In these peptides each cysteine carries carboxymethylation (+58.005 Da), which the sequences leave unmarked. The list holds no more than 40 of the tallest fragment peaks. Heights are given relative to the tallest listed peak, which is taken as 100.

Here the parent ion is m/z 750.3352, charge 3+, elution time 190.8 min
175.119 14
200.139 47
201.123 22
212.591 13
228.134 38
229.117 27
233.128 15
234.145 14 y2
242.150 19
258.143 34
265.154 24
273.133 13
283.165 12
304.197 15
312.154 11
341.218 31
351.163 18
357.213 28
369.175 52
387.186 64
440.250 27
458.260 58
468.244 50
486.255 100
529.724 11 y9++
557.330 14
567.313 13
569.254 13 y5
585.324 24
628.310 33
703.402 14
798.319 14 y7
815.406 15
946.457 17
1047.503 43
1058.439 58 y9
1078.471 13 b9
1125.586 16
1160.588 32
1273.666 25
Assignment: KTCEEQTLSIPYNDYGDSK
Match probability: 90%
Other possibilities: none close
Mods: only the fixed ones; Chemical formula: C95H145N23O38S; Precursor error: -0.2 ppm; Backbone bonds with an ion: 5 of 18; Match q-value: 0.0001; Protein: Astrotactin 1 (ASTN1, U3DSW8); Organism: Callithrix jacchus; Observed mass: 2247.984 Da

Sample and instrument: Species listed for the study: Callithrix jacchus and Mus musculus. The study tracks how the protein composition of the postsynaptic density changes during brain development in mice (2 to 12 weeks) and common marmosets (0 to 24 months) using label-free proteomics of purified postsynaptic density fractions. This dataset holds a single marmoset brain run, so it supports no within-dataset comparison. Postsynaptic density purified by differential and sucrose gradient centrifugation; reduction, carboxymethylation, desalting, trypsin digestion; nano-LC C18 250 min gradient on Q Exactive HF-X, positive mode, top-10 data-dependent acquisition, label-free quantification. The sample: health: normal; time: adult; extract: postsynaptic density fraction. The proteins were cleaved with trypsin. Instrument used: Q Exactive HF-X. Fragmentation used: HCD.